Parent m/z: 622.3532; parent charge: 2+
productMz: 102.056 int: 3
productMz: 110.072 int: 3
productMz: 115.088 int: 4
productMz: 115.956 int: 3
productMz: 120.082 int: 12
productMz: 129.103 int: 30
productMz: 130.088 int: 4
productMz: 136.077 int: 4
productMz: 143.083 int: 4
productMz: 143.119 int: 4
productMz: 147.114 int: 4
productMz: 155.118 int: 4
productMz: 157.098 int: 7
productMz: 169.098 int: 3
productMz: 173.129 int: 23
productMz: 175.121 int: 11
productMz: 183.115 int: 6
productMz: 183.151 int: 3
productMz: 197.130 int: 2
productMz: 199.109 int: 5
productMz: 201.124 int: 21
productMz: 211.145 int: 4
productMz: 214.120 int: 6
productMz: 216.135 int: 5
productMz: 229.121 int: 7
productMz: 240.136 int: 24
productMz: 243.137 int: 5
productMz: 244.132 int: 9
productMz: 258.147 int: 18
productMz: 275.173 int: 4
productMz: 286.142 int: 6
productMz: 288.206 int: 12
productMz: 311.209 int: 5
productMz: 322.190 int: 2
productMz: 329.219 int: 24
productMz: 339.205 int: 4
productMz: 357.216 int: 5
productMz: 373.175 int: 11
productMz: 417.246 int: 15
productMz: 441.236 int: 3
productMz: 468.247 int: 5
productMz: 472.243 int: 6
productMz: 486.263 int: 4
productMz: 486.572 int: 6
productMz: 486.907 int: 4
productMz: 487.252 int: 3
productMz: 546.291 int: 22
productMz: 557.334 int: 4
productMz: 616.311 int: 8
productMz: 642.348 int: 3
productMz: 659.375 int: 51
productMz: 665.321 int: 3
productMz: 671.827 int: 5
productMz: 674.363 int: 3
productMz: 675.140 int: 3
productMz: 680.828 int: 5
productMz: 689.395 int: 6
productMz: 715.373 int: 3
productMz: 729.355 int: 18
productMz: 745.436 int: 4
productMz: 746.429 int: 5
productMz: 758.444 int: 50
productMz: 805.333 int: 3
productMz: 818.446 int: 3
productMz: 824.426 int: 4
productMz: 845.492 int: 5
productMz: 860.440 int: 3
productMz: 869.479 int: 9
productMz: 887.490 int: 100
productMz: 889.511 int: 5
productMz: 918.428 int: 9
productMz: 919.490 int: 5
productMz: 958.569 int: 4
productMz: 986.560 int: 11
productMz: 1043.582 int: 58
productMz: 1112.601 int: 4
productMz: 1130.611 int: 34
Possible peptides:
  LSGVEVLEEIR 0.99
Modified residues: none
Molecular formula: C54H94N14O19
Monoisotopic mass: 1242.6820 Da
Bonds covered: 10 of 10
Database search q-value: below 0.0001
Source protein: Response regulator (C3Y92_03295, A0A4P6HYB8)
Position in protein: 58-68
Residues whose order the peaks leave open: none
Peak labels:
102.056 imm(E)
129.103 int. GV-CO
157.098 int. GV
173.129 a2
175.121 y1
183.115 b2-H2O
201.124 b2
229.121 int. VE
240.136 b3-H2O
243.137 int. LE
244.132 int. SGV
258.147 b3
286.142 int. GVE
288.206 y2
329.219 a4
339.205 b4-H2O
357.216 b4
373.175 int. SGVE
417.246 y3
468.247 b5-H2O
486.263 b5
546.291 y4
642.348 y5-NH3
659.375 y5
758.444 y6
869.479 y7-H2O
887.490 y7
986.560 y8
1043.582 y9
1112.601 y10-H2O
1130.611 y10

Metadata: Sample details: material: cells; genotype: wild type; treatment: electron donor: methanol; dose: 20 mM; medium: sulfate basal medium with cobalt and vitamin B12; time: mid-exponential phase. The proteins were cleaved with trypsin. The peptide ions were fragmented by HCD; the mass spectrometer was Orbitrap Exploris 480.